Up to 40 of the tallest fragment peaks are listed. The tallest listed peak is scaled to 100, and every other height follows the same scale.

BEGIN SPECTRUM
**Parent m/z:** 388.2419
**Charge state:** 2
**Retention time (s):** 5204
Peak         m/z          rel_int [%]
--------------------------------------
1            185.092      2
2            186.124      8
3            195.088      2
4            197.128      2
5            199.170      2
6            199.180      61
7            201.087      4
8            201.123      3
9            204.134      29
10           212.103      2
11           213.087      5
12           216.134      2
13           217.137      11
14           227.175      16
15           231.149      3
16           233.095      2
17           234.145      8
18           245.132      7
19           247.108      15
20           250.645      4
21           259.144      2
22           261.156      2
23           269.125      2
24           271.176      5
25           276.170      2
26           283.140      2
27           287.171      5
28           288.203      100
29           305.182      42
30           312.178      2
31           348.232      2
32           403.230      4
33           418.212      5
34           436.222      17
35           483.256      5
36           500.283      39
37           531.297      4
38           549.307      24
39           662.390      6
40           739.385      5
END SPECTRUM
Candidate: LILMTGK, 0.99
Formula: C35H66N8O9S
Calculated monoisotopic mass: 774.4673 Da
Precursor mass error: +2.4 ppm
Intensity explained: 51%
Bonds covered: 5 of 6
Source protein: arsenite-transporting ATPase (CT2070, Q8KAT5)
Precursor neutral mass: 774.469 Da
Residues the ladder does not order: G6-K7
Peak annotations: 186.124 (y2-H2O); 199.180 (a2); 204.134 (y2); 217.137 (int LM-CO); 227.175 (b2); 233.095 (int MT); 245.132 (int LM); 287.171 (y3-H2O); 305.182 (y3); 418.212 (y4-H2O); 436.222 (y4); 531.297 (y5-H2O); 549.307 (y5); 662.390 (y6)

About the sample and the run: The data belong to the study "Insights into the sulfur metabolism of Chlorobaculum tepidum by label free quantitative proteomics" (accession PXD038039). The specimen is from Chlorobaculum tepidum TLS. Recorded for this sample: material: whole cell lysate; time: 20 hours post incubation. Enzyme used for proteolysis: trypsin. Fragmentation technique: HCD.